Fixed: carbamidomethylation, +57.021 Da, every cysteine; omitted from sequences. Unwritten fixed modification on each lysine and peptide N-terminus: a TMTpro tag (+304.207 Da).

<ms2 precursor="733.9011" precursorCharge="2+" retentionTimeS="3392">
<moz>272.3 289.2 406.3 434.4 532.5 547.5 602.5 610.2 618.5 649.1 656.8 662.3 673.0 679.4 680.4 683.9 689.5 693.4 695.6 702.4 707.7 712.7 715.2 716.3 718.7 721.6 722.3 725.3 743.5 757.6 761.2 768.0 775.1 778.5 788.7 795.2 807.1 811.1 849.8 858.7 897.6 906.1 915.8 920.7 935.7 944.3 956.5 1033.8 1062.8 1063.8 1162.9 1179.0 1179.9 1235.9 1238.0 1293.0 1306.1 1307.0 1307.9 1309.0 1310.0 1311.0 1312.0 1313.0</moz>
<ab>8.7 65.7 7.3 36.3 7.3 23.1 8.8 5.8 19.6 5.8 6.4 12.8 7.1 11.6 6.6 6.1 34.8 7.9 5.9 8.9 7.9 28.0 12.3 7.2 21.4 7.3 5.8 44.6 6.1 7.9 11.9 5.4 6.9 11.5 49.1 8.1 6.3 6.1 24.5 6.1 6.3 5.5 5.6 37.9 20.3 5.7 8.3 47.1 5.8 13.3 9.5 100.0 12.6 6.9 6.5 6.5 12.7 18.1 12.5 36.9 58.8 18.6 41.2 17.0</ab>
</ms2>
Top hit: EIAAVFQDNR
Conf.: confident
Alternatives: none
Error: +1.8 ppm
Share of listed intensity explained: 54%
Bonds covered: 9 of 9
Observed mass: 1465.788 Da
Residues whose order the peaks leave open: none
Annotated peaks: {"289.2": "y2", "532.5": "y4", "679.4": "y5", "778.5": "y6", "849.8": "y7", "920.7": "y8", "1033.8": "y9", "434.4": "b1", "547.5": "b2", "618.5": "b3", "689.5": "b4", "788.7": "b5", "935.7": "b6", "1063.8": "b7", "1179.0": "b8", "1293.0": "b9", "272.3": "y2-NH3", "406.3": "a1", "725.3": "prec-H2O 2+", "680.4": "y5 iso1", "1179.9": "b8 iso1"}

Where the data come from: Sample source (organism): Homo sapiens. Sample details: strain: Ramos; material: cells. The protease here was trypsin. Fragmentation was done with CID. Fragment m/z values are accurate only to about 0.5.